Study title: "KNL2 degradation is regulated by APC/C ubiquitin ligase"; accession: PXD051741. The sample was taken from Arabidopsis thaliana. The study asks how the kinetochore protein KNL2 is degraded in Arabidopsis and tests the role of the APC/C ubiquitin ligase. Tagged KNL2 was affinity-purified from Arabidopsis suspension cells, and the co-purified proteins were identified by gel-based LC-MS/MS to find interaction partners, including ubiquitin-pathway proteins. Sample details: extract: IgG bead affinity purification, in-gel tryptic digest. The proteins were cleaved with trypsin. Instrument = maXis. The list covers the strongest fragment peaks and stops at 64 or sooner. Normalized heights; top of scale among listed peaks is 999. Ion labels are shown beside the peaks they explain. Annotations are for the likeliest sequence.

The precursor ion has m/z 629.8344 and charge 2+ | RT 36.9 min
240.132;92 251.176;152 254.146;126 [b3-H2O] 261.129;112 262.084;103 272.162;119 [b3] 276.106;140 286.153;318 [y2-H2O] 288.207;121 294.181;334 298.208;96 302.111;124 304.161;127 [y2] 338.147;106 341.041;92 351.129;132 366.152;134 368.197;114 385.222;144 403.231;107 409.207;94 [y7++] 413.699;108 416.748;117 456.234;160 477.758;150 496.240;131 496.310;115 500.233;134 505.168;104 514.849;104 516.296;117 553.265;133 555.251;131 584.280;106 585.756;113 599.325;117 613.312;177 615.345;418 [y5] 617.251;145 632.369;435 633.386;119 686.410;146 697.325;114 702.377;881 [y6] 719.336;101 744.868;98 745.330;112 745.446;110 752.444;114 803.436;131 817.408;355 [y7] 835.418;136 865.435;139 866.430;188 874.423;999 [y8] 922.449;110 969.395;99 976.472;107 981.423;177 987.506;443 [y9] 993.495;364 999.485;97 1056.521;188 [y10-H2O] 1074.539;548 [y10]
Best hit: AISLGDSPTLER (firm, 99%)
Modified residues: none
Elemental formula: C53H91N15O20
Calculated mass: 1257.6565 Da
Cleavages seen: 7 of 11
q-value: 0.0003
Precursor neutral mass: 1257.654 Da